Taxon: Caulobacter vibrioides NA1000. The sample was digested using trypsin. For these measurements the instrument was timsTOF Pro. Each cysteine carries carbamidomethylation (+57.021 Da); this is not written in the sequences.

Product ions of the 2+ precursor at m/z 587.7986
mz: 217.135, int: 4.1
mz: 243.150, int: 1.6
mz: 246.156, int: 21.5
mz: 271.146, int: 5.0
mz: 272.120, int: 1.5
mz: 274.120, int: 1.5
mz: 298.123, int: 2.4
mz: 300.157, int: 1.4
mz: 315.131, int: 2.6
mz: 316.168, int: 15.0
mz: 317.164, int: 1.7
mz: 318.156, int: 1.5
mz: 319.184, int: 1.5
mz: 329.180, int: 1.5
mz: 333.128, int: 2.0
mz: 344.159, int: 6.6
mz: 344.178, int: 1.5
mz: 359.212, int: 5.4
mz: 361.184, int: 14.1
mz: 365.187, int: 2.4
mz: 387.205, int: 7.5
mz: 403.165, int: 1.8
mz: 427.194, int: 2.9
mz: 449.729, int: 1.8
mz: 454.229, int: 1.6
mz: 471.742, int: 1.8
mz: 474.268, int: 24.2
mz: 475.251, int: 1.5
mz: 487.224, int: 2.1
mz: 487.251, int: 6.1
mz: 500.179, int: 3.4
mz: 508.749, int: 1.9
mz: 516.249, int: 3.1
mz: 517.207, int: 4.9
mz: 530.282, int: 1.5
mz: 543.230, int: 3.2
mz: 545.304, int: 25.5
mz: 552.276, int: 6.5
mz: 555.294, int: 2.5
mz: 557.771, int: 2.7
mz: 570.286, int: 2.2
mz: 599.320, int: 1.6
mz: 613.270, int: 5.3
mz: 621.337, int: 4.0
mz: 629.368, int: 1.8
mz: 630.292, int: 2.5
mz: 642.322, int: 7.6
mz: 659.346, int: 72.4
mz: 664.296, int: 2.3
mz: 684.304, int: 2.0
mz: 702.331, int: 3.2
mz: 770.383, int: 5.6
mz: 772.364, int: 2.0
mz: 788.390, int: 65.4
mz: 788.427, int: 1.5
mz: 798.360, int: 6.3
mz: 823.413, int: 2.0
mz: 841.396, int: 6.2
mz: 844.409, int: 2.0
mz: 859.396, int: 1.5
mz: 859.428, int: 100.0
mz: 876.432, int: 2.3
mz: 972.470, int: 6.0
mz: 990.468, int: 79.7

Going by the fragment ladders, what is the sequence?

Taking the precursor at m/z 587.7986 with its charge of 2+, we get a neutral mass of 1173.583 Da.

With water plus a proton (19.018) as the starting point, the y ladder from the C-terminus reads:
y2 246.156: +227.138 = a gap consistent with A + R, or L/I + N, or Q + V
y3 361.184: +115.028 = D
y4 474.268: +113.084 = L/I
y5 545.304: +71.036 = A
y6 659.346: +114.042 = N
y7 788.390: +129.044 = E
y8 859.428: +71.038 = A
y9 990.468: +131.040 = M
Intact peptide (MH+) less the final y ion: 184.12 = a gap consistent with A + L/I

Beginning at a proton (1.007), read the b ions from the N-terminus:
b? 316.168: +315.161 = a gap, left open
b? 387.205: +71.037 = A
b? 516.249: +129.044 = E
b? 630.292: +114.043 = N

The steps fix <184.12>MAENALD<227.138>, where a mass stands for residues that they leave open. Leu and Ile weigh the same, so both are written L.

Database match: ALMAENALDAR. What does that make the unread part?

Gap 184.12 -> AL (184.121)
Gap 227.138 -> AR (227.138)
Total: 1173.581 Da calculated, 1173.583 Da from the precursor.

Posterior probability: 0.99
Labelled peaks:
246.156	y_2
361.184	y_3
474.268	y_4
545.304	y_5
659.346	y_6
788.390	y_7
859.428	y_8
990.468	y_9
552.276	y_10²⁺
316.168	b_3
387.205	b_4
516.249	b_5
630.292	b_6
344.159	y_3-NH3
642.322	y_6-NH3
770.383	y_7-H2O
487.224	y_9-NH3²⁺
613.270	b_6-NH3
684.304	b_7-NH3
359.212	a_4
300.157	internal ALD
315.131	internal AEN